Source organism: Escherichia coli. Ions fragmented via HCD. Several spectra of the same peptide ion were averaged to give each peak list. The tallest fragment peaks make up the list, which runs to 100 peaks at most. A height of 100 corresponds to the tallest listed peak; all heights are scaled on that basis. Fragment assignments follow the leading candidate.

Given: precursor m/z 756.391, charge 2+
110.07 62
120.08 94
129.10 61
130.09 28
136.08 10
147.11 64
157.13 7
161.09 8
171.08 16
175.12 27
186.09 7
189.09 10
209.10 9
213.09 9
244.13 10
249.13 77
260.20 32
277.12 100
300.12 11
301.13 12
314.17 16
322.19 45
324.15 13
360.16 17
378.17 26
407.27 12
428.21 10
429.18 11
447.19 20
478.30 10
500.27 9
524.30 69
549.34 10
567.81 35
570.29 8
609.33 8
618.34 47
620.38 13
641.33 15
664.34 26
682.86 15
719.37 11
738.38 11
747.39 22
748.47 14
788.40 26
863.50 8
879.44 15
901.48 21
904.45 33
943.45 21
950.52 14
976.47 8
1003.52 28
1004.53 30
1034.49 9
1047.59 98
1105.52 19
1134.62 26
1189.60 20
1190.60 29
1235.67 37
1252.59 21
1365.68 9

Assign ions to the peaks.
120.08 = Imm-F | 129.10 = y1-H2O | 130.09 = y1-NH3 | 147.11 = y1 | 161.09 = internal TS-CO | 171.08 = internal TS-H2O | 189.09 = internal TS | 244.13 = internal DK | 249.13 = a2 | 260.20 = y2 | 277.12 = b2 | 300.12 = internal PSD | 360.16 = b3-H2O | 378.17 = b3 | 407.27 = y3 | 428.21 = internal PSDK | 447.19 = b4-H2O | 478.30 = y4 | 524.30 = y10++ | 549.34 = y5 | 567.81 = y11++ | 570.29 = internal PSDKAA | 609.33 = y12-H2O++ | 618.34 = y12++ | 620.38 = y6 | 682.86 = y13++ | 747.39 = parent-H2O++ | 748.47 = y7 | 863.50 = y8 | 950.52 = y9 | 1034.49 = b10 | 1047.59 = y10 | 1105.52 = b11 | 1134.62 = y11 | 1235.67 = y12 | 1252.59 = b12 | 1365.68 = b13

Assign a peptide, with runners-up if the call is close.
FETSPSDKAAAFIK
Reliability: confident

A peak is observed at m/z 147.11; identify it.
The peak at m/z 147.11 belongs to y1, i.e. the last residue (K), charge 1+.

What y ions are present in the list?
y1, y2, y3, y4, y5, y6, y7, y8, y9, y10, y11, y12 and y13.

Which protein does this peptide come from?
2',3'-cyclic-nucleotide 2'-phosphodiesterase/3'-nucleotidase (cpdB, P08331), residues 608 to 621.

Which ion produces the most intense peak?
The peak at m/z 277.12 is b2: the first 2 residues (FE), charge 1+.